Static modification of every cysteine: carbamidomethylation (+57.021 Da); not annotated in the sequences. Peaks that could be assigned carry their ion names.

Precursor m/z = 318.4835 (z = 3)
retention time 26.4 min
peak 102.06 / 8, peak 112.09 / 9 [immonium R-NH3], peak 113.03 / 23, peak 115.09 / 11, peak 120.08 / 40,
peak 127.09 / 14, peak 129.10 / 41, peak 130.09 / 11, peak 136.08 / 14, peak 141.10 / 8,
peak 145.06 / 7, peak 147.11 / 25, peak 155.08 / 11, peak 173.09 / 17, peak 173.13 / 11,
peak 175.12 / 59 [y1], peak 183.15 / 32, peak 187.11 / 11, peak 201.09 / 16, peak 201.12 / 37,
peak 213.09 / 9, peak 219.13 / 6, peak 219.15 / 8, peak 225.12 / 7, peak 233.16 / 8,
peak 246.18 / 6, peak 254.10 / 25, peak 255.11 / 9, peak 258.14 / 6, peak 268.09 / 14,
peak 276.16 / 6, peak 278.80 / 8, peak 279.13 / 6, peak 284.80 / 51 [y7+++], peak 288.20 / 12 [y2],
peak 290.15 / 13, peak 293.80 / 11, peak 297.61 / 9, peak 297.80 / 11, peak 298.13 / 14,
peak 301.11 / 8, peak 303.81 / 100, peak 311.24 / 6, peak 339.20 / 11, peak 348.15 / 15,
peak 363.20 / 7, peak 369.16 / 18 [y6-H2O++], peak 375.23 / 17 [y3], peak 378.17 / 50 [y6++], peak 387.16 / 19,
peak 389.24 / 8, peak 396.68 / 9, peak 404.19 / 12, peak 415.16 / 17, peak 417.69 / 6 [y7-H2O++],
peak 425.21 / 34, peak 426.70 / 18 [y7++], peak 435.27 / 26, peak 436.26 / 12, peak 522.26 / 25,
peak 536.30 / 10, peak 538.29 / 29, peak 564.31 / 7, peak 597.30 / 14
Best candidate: TPVENSLR with a calcium ion in place of two protons (+37.947 Da) (unlocalised)
Certainty: 90%

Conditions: Sample: Marchantia polymorpha. Sample conditions: run type: fraction series; material: thallus with rhizoids; pooled conditions: Tak-1, Tak-2, Mpfer-1, Mpmri-1; extract: strong cation exchange fractionation; fraction: SCX fraction 6. Proteins were proteolysed with trypsin. Acquisition details: instrument Q Exactive Plus, fragmentation HCD.